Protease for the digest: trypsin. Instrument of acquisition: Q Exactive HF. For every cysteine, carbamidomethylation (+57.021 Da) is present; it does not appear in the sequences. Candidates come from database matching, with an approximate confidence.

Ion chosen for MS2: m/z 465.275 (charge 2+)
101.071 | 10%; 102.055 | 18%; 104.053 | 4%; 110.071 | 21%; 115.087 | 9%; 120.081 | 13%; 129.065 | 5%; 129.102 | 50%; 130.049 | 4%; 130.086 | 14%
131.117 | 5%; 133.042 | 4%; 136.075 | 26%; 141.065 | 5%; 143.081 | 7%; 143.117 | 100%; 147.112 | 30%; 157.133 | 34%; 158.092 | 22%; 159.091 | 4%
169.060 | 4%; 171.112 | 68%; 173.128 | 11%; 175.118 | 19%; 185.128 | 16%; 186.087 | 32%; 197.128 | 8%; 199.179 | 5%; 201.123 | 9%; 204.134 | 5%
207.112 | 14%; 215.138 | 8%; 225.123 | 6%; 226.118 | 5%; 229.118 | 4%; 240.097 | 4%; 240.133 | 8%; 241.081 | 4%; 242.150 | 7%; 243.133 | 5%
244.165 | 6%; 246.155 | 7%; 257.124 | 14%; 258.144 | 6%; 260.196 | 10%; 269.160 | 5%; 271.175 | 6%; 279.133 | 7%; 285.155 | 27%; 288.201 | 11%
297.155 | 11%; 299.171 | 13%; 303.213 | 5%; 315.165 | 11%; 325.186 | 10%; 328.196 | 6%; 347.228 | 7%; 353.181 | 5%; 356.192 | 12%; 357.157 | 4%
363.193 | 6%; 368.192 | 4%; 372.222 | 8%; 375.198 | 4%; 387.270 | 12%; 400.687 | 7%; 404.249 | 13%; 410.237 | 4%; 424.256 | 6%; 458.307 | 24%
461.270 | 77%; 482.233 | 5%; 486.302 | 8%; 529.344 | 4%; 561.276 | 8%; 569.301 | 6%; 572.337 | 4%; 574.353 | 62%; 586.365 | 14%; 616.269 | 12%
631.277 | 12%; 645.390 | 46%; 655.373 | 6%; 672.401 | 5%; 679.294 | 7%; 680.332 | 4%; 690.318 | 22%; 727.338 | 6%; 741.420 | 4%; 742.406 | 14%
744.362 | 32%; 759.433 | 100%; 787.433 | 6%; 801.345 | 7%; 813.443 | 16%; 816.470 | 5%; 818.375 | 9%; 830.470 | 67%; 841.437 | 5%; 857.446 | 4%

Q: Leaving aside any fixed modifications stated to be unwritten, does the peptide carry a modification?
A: No modifications to list.

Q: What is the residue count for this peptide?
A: Peptide length = 10 residues.

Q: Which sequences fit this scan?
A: VANALGGSIK
Reliability: almost certain, 99%

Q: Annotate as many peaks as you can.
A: [(129.102, "y1-18"), (130.086, "y1-17"), (143.117, "a2"), (147.112, "y1"), (157.133, "int. AL-28"), (158.092, "int. AN-28"), (171.112, "b2"), (173.128, "int. SI-28"), (185.128, "int. AL"), (186.087, "int. AN"), (201.123, "int. SI"), (240.133, "int. GSI-18"), (242.150, "int. ALG"), (257.124, "int. ANA"), (258.144, "int. GSI"), (260.196, "y2"), (285.155, "b3"), (299.171, "int. NAL"), (315.165, "int. LGGS"), (328.196, "a4"), (347.228, "y3"), (356.192, "b4"), (404.249, "y4"), (461.270, "y5"), (574.353, "y6"), (645.390, "y7"), (741.420, "y8-18"), (742.406, "y8-17"), (759.433, "y8"), (813.443, "y9-17"), (830.470, "y9")]

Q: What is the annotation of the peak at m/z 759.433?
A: m/z 759.433 is y8: the last 8 residues (NALGGSIK), charge 1+.

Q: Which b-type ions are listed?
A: b2, b3 and b4.

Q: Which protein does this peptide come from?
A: Transgelin (LOC116290234, A0A6P8HBT5, Actinia tenebrosa), residues 65 to 74.